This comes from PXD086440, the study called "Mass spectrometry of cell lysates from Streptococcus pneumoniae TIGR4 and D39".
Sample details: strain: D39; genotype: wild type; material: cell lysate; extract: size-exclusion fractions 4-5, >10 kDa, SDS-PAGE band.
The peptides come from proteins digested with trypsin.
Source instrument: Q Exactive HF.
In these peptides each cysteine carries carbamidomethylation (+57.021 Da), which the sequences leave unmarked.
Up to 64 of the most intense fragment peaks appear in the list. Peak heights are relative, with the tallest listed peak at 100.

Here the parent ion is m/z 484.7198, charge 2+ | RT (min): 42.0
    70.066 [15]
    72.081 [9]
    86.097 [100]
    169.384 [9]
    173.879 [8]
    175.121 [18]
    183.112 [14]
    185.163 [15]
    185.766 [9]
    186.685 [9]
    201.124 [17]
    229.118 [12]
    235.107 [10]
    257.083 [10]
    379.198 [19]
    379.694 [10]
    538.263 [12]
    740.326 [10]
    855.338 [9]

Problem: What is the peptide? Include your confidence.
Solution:
* LDSDSFER (confidence 0.99)

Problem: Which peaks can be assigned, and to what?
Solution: 86.10: immonium L/I | 175.12: y1 | 201.12: a2 | 229.12: b2 | 235.11: SF internal | 538.26: y4 | 740.33: y6 | 855.34: y7